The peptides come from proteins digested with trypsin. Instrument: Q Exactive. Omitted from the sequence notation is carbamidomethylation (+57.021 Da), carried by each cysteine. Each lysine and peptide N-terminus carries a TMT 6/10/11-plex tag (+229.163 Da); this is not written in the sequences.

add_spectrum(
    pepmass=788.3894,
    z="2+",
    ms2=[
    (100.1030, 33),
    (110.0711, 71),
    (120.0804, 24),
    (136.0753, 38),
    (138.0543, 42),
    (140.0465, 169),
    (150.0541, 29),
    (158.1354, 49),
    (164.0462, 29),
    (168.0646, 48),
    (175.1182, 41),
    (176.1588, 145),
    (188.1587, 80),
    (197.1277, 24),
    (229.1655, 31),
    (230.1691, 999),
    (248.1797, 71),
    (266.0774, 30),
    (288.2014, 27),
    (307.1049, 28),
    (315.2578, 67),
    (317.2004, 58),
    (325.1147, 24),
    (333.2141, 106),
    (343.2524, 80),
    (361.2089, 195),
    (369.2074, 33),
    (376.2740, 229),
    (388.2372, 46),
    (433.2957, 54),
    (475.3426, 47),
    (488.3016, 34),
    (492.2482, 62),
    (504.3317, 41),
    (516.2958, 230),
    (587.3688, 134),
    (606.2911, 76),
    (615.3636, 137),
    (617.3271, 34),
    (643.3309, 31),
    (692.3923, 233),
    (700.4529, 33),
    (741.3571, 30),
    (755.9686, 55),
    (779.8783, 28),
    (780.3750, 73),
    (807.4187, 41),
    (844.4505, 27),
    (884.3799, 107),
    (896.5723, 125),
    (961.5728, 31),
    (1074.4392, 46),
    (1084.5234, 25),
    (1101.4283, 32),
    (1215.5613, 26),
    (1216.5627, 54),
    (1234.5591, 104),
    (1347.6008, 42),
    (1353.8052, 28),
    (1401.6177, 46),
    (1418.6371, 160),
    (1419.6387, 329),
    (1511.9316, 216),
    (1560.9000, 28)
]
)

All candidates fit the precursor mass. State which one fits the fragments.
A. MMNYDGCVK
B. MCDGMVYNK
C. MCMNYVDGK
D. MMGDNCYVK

A: MMNYDGCVK. Matched fragment ions of the b and y series: 11 for A, 3 for B, 4 for C and 7 for D.

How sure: very strong, 99%
Ions assigned: imm Y 136.0753 | whole tag 230.1691 | a1 333.2141 | b1 361.2089 | y1 376.2740 | y2 475.3426 | b2 492.2482 | b3 606.2911 | y4 692.3923 | prec-NH3 2+ 779.8783 | y5 807.4187 | b5 884.3799 | y7 1084.5234 | b7 1101.4283 | y8 1215.5613